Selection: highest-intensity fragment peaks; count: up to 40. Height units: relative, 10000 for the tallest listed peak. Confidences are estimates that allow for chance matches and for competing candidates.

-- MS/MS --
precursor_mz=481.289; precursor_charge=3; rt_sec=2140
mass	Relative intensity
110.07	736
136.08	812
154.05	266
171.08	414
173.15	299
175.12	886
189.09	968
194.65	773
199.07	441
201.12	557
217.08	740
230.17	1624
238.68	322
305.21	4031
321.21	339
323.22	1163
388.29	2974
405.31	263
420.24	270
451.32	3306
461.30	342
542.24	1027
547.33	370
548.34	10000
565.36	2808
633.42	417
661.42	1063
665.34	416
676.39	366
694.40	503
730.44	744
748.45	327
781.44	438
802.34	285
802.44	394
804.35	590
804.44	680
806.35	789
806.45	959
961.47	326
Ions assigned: y(1) +K(+304.21) = 451.32, y(2) +N = 565.36, y(3) +E = 694.40, y(4) +S = 781.44, b(2) +K(+304.21)D = 548.34, b(3) +I = 661.42, b(4) +S = 748.45, y(3)-H2O = 676.39, b(4)-H2O = 730.44, a(1) = 405.31, a(3) = 633.42, internal SE-CO = 189.09, internal SE-H2O = 199.07, internal IS = 201.12, internal SE = 217.08, cleaved tag = 305.21
Candidates:
- K(+304.21)DISENK(+304.21)	0.80
- (+304.21)-KDISENK(+304.21)	0.05
These differ only in where the modification sits.

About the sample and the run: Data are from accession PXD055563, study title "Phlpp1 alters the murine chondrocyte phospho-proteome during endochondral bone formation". The sample analysed here came from Mus musculus. Sample details: material: chondrocytes; extract: total protein (unenriched); fraction: 11. Cleaved with trypsin. What were the spectra measured on? Orbitrap Fusion Lumos.